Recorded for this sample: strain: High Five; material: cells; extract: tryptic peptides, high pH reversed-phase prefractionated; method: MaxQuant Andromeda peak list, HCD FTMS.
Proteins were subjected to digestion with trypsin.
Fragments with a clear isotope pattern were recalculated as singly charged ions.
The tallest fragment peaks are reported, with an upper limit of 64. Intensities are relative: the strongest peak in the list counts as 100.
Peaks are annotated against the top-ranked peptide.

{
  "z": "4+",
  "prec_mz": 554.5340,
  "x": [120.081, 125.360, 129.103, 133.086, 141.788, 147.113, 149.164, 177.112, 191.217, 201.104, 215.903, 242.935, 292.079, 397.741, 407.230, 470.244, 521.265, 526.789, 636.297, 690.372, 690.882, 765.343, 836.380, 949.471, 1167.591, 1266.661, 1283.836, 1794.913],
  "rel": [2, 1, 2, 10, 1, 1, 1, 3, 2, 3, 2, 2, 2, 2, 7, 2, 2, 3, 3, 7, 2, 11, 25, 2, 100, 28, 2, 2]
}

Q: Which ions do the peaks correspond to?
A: 147.113 is y1 +K; 407.230 is y3 +PY; 636.297 is y5 +DN; 765.343 is y6 +E; 836.380 is y7 +A; 949.471 is y8 +L; 470.244 is b7^2; 526.789 is b8^2 +L; 1167.591 is b9 +D; 1266.661 is b10 +V; 690.372 is b11^2 +L; 129.103 is y1-H2O

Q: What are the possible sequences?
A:
- RRDPDLWLDVLAEDNPYK	very high, 99%

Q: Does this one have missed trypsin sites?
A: 2: after R1 and R2.

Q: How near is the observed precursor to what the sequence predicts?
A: From the calculated m/z, 554.5340, an error of 0.0 ppm follows.

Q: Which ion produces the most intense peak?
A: That peak, m/z 1167.591, is b9: the first 9 residues (RRDPDLWLD), charge 1+.

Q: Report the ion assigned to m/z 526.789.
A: Ion: b8^2. m/z: 526.789. Corresponds to the first 8 residues (RRDPDLWL), charge 2+.